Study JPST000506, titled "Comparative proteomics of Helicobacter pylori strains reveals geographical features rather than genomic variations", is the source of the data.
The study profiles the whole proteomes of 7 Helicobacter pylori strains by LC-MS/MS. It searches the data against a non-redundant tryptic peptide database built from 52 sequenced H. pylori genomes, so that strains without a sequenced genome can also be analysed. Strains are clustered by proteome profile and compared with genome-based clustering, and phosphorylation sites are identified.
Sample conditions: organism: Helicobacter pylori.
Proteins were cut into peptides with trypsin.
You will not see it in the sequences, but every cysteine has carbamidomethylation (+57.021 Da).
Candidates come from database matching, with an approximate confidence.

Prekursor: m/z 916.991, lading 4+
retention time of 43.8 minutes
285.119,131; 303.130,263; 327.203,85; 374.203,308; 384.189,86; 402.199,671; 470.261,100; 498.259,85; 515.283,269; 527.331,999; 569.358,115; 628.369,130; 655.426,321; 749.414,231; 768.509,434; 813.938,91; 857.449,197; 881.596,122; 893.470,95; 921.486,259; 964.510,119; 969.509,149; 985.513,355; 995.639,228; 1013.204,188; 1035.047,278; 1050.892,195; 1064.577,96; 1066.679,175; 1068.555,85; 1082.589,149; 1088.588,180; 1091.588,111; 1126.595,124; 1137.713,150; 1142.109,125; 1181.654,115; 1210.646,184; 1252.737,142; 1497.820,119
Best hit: STNVILFIDEIHTIVGAGASEGGMDAANILKPALAR (prob. 99%)
PTMs: none
Intensity explained: 89%
Protein: Chaperone protein ClpB (clpB, A0A377IS57)
Residues: 267-302
Peak identities: 527.33 is y(5), 402.20 is b(4), 768.51 is y(7), 985.51 is y(21)(2+), 655.43 is y(6), 374.20 is a(4), 1035.05 is y(22)(2+), 515.28 is b(5), 303.13 is b(3), 921.49 is y(19)(2+), 749.41 is y(15)(2+), 995.64 is y(9), 857.45 is y(17)(2+), 1050.89 is y(31)(3+), 1013.20 is y(30)(3+), 1210.65 is y(25)(2+), 1088.59 is y(32)(3+), 1066.68 is y(10), 1137.71 is y(11), 1082.59 is y(23)-H2O(2+), 1252.74 is y(12), 285.12 is b(3)-H2O, 628.37 is b(6), 1142.11 is y(24)(2+), 881.60 is y(8), 1497.82 is y(15), 569.36 is y(11)(2+), 1091.59 is y(23)(2+), 813.94 is y(16)(2+), 384.19 is b(4)-H2O, 498.26 is b(5)-NH3, 327.20 is internal NVI